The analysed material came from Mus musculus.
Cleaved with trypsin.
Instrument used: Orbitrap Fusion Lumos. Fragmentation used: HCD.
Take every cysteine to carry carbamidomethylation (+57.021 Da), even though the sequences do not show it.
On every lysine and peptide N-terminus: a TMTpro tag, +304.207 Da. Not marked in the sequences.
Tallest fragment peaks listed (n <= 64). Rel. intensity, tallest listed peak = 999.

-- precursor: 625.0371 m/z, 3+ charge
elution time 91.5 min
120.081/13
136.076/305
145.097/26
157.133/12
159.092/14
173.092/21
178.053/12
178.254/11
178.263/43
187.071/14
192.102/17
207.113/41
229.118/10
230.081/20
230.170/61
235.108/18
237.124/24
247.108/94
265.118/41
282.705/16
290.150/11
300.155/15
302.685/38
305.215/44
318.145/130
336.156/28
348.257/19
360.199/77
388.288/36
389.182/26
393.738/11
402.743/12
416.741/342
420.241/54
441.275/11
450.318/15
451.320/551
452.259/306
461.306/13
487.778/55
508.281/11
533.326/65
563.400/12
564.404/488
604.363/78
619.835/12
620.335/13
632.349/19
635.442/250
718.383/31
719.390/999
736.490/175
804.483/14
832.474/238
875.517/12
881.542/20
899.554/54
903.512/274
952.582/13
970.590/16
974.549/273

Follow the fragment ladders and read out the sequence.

The precursor appears at m/z 625.0371 with charge 3+; its neutral mass is 1872.089 Da.

y series from the C-terminal end, starting value H2O + H+ (19.018):
y1 451.320: +432.302 = K(+304.21)
y2 564.404: +113.084 = L/I
y3 635.442: +71.038 = A
y4 736.490: +101.048 = T
y5 899.554: +163.064 = Y
y6 970.590: +71.036 = A
Delta (MH+ - last y): 902.51 = an unresolved gap

Reading from the N-terminal end, the b series starts at a proton (1.007):
b1 420.241: +419.234 = D with the terminal +304.21
b2 533.326: +113.085 = L/I
b3 604.363: +71.037 = A
b4 719.390: +115.027 = D
b5 832.474: +113.084 = L/I
b6 903.512: +71.038 = A
b7 974.549: +71.037 = A

For the matched peptide, DLADLAAYTALK, the calculated mass is 1872.085 Da. Telling L from I takes more than these masses.

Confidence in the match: confident, 99%
Matched peaks:
719.390 → b4
451.320 → y1
564.404 → y2
136.076 → imm(Y)
903.512 → b6
974.549 → b7
635.442 → y3
832.474 → b5
736.490 → y4
318.145 → int. AYT-H2O
247.108 → int. YT-H2O
604.363 → b3
533.326 → b2
420.241 → b1
899.554 → y5
305.215 → tag ion
207.113 → int. AY-CO
265.118 → int. YT
336.156 → int. AYT
145.097 → int. TA-CO
237.124 → int. YT-CO
173.092 → int. TA
881.542 → y5-H2O
235.108 → int. AY
282.705 → y2 2+
970.590 → y6
300.155 → int. LAD
187.071 → int. AD
804.483 → a5
952.582 → y6-H2O
875.517 → a6
441.275 → y5-H2O 2+
229.118 → int. DL